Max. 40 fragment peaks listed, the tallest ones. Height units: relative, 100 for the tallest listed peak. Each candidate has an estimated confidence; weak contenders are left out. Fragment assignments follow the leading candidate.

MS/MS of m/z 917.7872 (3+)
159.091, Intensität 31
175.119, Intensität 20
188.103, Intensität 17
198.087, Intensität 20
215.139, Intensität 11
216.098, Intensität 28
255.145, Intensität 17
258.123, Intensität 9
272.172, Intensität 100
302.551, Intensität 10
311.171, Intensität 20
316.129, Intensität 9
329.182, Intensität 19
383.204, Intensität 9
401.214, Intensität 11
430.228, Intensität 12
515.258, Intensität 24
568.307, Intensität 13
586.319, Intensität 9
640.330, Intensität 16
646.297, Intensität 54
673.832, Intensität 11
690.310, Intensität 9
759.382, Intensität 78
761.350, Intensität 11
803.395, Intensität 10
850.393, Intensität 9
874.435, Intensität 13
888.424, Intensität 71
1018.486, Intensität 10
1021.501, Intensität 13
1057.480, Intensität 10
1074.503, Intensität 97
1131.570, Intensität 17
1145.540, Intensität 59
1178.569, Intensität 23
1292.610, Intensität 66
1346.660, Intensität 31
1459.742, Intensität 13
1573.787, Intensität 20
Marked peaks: 175.119: y1; 272.172: y2; 401.214: y3; 515.258: y4; 646.297: y5; 759.382: y6; 888.424: y7; 1074.503: y8; 1145.540: y9; 1292.610: y10; 1573.787: y13; 216.098: b2; 329.182: b3; 430.228: b4; 586.319: b6; 1178.569: b11; 1346.660: b13; 673.832: b13++; 1459.742: b14; 255.145: y2-NH3; 383.204: y3-H2O; 1057.480: y8-NH3; 198.087: b2-H2O; 311.171: b3-H2O; 568.307: b6-H2O; 640.330: b7-NH3; 803.395: b8-NH3; 188.103: a2; 215.139: TI internal; 258.123: AW internal; 316.129: WE internal; 159.091: immonium W
Putative peptide: NTITGVAYKDDPAIFAWELMNEPR (near certain)
Modifications: none
Calculated monoisotopic mass: 2750.3374 Da
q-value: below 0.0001
Source protein: mannan endo-1,4-beta-mannosidase (KK1_010975, A0A151TXE1)
Residues: 126-149
Observed mass: 2750.340 Da
Residues whose order the peaks leave open: N1-T2, G5-V6, A7-D11, P12-A13

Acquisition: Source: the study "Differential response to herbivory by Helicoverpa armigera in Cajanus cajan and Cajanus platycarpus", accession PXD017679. Organism of origin: Cajanus cajan. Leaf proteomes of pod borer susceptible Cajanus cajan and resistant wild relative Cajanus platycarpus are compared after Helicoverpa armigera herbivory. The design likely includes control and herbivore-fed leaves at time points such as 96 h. Sample details: material: leaf. Peptides were generated by digestion with trypsin. What were the spectra measured on? Q Exactive HF.